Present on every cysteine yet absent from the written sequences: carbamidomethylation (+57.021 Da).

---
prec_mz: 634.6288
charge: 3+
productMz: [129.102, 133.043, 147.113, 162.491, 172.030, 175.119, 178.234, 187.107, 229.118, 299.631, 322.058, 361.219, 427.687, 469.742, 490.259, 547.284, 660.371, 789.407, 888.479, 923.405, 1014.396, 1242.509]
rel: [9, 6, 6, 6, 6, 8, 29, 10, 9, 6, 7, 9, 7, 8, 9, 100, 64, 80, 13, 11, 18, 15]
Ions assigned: y1 = 175.119 | y3 = 361.219 | y4 = 490.259 | y5 = 547.284 | y6 = 660.371 | y7 = 789.407 | y8 = 888.479 | b7++ = 427.687 | b8 = 1014.396 | b10 = 1242.509 | internal SV = 187.107 | internal VE = 229.118 | immonium C(cam) = 133.043
Best hit: KFSNM[Oxidation]ETCVEIGESVR (almost certain, 99%)
PTMs: oxidation on M5
Molecular formula: C78H128N22O29S2
Monoisotopic mass: 1900.8659 Da
Mass error: -0.7 ppm
Intensity explained: 80%
Cleavages seen: 8 of 15
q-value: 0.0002
Precursor neutral mass: 1900.865 Da

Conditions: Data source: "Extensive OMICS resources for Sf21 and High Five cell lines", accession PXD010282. Organisms in this study: Spodoptera frugiperda and Trichoplusia ni. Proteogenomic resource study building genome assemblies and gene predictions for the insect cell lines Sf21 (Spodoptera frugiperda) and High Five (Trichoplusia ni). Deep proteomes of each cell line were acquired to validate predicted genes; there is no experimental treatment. Recorded for this sample: strain: High Five; material: cells; extract: tryptic peptides, high pH reversed-phase prefractionated; method: MaxQuant Andromeda peak list, HCD FTMS. The protease here was trypsin. Fragment m/z values are singly charged equivalents where a charge could be assigned, and as recorded otherwise.